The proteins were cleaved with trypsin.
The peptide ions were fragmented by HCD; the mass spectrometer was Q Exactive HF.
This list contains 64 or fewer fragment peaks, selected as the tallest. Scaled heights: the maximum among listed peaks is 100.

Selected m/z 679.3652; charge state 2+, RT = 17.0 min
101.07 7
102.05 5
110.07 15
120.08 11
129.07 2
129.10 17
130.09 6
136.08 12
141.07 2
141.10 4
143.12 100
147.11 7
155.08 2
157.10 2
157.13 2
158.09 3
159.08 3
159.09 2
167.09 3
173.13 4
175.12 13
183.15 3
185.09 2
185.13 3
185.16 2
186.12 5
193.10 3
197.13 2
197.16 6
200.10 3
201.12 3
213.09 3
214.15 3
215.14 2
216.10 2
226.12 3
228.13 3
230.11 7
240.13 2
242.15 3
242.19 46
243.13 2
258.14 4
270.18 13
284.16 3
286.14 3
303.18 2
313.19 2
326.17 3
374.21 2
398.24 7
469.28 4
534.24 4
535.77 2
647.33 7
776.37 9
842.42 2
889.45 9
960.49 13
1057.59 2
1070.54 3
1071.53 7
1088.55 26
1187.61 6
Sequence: [Carbamidomethyl]-IVQALELC[Carbamidomethyl]AQR
Probability correct: 0.85
Precursor error: -1.9 ppm
Explained intensity: 66%
Bonds covered: 10 of 10
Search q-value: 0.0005
Precursor neutral mass: 1356.716 Da
Residues the ladder does not order: none
Fragment matches: 101.07 -> imm Q; 102.05 -> imm E; 143.12 -> a1; 157.13 -> int. AL-CO; 158.09 -> y1-NH3; 175.12 -> y1; 185.13 -> int. AL; 200.10 -> int. QA; 215.14 -> int. LE-CO; 228.13 -> int. VQ; 242.19 -> a2; 243.13 -> int. LE; 270.18 -> b2; 303.18 -> y2; 313.19 -> int. QAL; 374.21 -> y3; 398.24 -> b3; 469.28 -> b4; 534.24 -> y4; 535.77 -> y9-H2O++; 647.33 -> y5; 776.37 -> y6; 889.45 -> y7; 960.49 -> y8; 1070.54 -> y9-H2O; 1071.53 -> y9-NH3; 1088.55 -> y9; 1187.61 -> y10